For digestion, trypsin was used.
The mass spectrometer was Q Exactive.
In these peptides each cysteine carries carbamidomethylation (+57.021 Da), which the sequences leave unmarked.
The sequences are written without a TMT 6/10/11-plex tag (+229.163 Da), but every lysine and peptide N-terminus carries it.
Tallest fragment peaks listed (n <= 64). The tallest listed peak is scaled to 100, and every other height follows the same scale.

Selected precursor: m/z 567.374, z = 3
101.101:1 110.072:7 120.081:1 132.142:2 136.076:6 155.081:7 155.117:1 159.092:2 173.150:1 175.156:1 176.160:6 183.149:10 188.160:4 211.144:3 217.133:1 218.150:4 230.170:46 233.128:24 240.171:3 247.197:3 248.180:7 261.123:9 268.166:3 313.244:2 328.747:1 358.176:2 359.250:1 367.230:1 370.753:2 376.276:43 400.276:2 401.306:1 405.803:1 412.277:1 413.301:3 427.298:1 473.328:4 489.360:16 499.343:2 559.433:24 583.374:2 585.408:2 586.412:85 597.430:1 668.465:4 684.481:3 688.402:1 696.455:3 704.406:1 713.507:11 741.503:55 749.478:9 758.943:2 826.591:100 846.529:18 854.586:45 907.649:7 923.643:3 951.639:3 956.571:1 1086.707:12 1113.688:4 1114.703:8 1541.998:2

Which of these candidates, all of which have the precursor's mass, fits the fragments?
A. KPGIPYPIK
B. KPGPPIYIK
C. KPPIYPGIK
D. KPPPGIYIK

Answer: A, KPGIPYPIK.

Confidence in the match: confident, 99%
What each peak is: y1 = 376.276, y2 = 489.360, y3 = 586.412, y4 = 749.478, y5 = 846.529, y8 = 1113.688, b2 = 684.481, b3 = 741.503, b4 = 854.586, b5 = 951.639, b6 = 1114.703, y1-NH3 = 359.250, a1 = 559.433, a3 = 713.507, a4 = 826.591, a5 = 923.643, a6 = 1086.707, PG internal = 155.081, IP-CO internal = 183.149, IP internal = 211.144, PY-CO internal = 233.128, PY internal = 261.123, PGI internal = 268.166, PYP internal = 358.176, Y immonium = 136.076, tag ion = 230.170